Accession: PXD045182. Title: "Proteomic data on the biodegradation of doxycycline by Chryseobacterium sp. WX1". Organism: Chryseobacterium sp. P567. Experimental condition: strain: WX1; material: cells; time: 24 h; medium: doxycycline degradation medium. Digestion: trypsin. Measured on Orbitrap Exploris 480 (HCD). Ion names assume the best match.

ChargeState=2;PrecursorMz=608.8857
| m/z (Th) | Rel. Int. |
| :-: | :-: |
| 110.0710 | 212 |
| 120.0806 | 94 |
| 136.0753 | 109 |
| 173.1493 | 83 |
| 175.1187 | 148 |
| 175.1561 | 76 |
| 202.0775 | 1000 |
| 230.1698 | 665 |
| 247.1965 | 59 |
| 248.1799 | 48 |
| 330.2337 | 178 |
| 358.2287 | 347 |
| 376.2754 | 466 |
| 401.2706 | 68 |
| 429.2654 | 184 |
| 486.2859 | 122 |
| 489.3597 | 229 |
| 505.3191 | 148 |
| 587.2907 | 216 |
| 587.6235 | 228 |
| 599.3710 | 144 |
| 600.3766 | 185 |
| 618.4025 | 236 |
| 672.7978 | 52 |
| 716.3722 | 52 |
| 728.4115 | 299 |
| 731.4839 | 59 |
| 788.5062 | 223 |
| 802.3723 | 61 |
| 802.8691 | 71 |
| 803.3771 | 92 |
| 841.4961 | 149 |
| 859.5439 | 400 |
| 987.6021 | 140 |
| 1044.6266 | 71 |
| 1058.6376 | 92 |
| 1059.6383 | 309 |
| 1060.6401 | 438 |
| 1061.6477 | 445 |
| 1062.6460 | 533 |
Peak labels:
mz,ion
376.2754,y1
489.3597,y2
618.4025,y3
731.4839,y4
788.5062,y5
859.5439,y6
358.2287,b1
429.2654,b2
486.2859,b3
599.3710,b4
728.4115,b5
841.4961,b6
330.2337,a1
401.2706,a2
600.3766,precursor-NH3 2+
230.1698,cleaved tag
Suggested sequence: [+229.1629]-QAGLELK[+229.1629]
P(correct): 0.99
Other candidates: nothing close
Chemical formula: C49[13C]8H99N11[15N]2O15
Calculated mass: 1215.7593 Da
Share of listed intensity explained: 45%
Backbone bonds with an ion: 6 of 6
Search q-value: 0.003
Observed mass: 1215.757 Da
Order not shown by the fragments: none